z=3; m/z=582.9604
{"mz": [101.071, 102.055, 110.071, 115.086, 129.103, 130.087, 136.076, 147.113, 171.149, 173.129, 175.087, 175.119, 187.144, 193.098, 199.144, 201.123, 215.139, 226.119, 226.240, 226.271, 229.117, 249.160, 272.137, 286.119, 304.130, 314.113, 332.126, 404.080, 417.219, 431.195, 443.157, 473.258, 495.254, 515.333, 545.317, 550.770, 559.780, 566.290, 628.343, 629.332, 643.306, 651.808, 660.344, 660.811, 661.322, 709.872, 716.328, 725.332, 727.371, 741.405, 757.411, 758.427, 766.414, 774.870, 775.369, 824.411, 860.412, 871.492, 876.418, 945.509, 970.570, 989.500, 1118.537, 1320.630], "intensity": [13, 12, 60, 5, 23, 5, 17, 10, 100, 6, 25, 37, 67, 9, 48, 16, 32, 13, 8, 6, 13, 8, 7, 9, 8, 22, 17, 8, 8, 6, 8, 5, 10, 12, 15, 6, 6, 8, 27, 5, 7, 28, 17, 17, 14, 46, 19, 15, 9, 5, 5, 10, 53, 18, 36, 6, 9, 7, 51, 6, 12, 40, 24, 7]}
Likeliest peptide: VVVEW[+15.9949]ELTDDKNQR - 0.90
Modifications: oxidation on W5 | Chemical formula: C75H119N21O27 | Theoretical neutral mass: 1745.8584 Da | Error: +0.5 ppm | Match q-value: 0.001 | Observed mass: 1745.859 Da
Assigned peaks:
| m/z | ion |
|---|---|
| 171.149 | a2 |
| 187.144 | internal-LT-28 |
| 876.418 | y7 |
| 199.144 | b2 |
| 989.500 | y8 |
| 175.119 | y1 |
| 775.369 | y6 |
| 215.139 | internal-LT |
| 651.808 | y10-18^2 |
| 1118.537 | y9 |
| 314.113 | internal-EW[+15.9949]-18 |
| 716.328 | y11-18^2 |
| 774.870 | y12^2 |
| 660.811 | y10^2 |
| 660.344 | y5 |
| 332.126 | internal-EW[+15.9949] |
| 201.123 | internal-VE-28 |
| 545.317 | y4 |
| 725.332 | y11^2 |
| 229.117 | internal-VE |
| 101.071 | immonium Q |
| 102.055 | immonium E |
| 495.254 | y8^2 |
| 304.130 | internal-EW[+15.9949]-28 |
| 417.219 | y3 |
| 643.306 | y5-17 |
| 1320.630 | y10 |
| 431.195 | internal-VEW[+15.9949] |
| 550.770 | y9-18^2 |
| 824.411 | y13^2 |
| 559.780 | y9^2 |
| 629.332 | b5 |

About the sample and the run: Protease for the digest: trypsin. Instrument: Orbitrap Exploris 480.